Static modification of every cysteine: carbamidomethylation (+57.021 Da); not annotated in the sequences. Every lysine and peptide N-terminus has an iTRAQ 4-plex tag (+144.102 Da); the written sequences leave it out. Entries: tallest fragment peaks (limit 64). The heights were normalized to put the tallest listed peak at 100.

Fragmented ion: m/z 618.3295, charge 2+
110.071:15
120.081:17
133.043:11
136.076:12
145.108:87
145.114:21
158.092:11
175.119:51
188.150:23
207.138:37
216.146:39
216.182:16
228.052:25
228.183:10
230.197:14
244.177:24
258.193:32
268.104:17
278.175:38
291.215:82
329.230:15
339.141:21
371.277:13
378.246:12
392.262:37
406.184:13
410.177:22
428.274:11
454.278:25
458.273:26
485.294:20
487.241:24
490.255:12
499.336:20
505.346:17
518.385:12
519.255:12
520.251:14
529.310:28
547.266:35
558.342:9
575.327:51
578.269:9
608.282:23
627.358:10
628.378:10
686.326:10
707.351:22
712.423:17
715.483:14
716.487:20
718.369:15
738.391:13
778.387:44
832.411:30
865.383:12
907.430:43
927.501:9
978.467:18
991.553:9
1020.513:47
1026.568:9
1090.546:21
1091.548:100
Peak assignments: 175.119 y1 +R, 608.282 y5, 707.351 y6 +V, 778.387 y7 +A, 907.430 y8 +E, 1020.513 y9 +L, 216.146 b1 +A, 329.230 b2 +L, 458.273 b3 +E, 529.310 b4 +A, 628.378 b5 +V, 158.092 y1-NH3, 188.150 a1, 133.043 imm C(cam), 145.108 cleaved tag
Assignment: ALEAVSSCVR
Posterior probability: 99%
PTMs: only the fixed ones; Precursor mass error: -1.4 ppm; Matched intensity: 31%; Cleavages seen: 6 of 9; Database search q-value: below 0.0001; Neutral mass: 1234.644 Da

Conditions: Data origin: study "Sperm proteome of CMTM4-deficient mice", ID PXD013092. Organism: Mus musculus. Conditions of this sample: material: sperm; itraq mix: Cmtm4 knockout and wild type. Proteolysis was carried out with trypsin. Mass spectrometer used: Q Exactive.